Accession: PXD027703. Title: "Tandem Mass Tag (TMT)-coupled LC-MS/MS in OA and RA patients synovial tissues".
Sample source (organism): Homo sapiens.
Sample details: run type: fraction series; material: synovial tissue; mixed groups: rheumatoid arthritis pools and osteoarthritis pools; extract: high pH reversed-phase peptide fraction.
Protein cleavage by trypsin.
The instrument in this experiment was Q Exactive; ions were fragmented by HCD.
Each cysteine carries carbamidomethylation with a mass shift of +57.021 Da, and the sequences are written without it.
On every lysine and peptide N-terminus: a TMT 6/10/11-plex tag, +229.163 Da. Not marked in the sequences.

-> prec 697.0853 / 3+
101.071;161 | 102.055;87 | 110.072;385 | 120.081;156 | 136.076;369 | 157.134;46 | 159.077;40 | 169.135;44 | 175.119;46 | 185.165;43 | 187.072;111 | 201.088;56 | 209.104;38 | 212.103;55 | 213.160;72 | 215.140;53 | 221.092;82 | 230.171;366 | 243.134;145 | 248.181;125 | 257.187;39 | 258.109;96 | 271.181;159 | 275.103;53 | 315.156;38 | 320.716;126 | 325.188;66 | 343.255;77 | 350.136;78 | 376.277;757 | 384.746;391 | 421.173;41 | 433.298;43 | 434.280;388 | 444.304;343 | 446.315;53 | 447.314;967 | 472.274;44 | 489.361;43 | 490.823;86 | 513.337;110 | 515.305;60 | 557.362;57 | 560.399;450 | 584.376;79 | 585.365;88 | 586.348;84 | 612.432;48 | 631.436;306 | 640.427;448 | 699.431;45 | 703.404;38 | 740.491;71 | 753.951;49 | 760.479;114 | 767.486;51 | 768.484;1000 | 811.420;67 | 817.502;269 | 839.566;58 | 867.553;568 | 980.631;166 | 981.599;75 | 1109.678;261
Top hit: LTPVQVLEYGEAIAK
Confidence: 99%
Elemental formula: C91[13C]8H163N19[15N]2O27
Bond coverage: 13 of 14
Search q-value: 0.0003
Source protein: Sorbin and SH3 domain-containing protein 1 (SORBS1, Q9BX66)
Residues: 861-875
Organism: Homo sapiens
Precursor neutral mass: 2088.234 Da
Residues whose order the peaks leave open: P3-V4
Matched peaks:
* 101.071 = imm(Q)
* 102.055 = imm(E)
* 136.076 = imm(Y)
* 159.077 = internal-GE-CO
* 185.165 = internal-VL-CO
* 187.072 = internal-GE
* 201.088 = internal-EA
* 213.160 = internal-VL
* 215.140 = internal-LE-CO
* 221.092 = internal-YG
* 230.171 = whole tag
* 243.134 = internal-LE
* 258.109 = internal-GEA
* 325.188 = internal-PVQ
* 343.255 = b1
* 350.136 = internal-EYG
* 376.277 = y1
* 421.173 = internal-YGEA
* 444.304 = b2
* 447.314 = y2
* 560.399 = y3
* 612.432 = a4
* 631.436 = y4
* 640.427 = b4
* 740.491 = a5
* 760.479 = y5
* 768.484 = b5
* 817.502 = y6
* 867.553 = b6
* 980.631 = b7
* 1109.678 = b8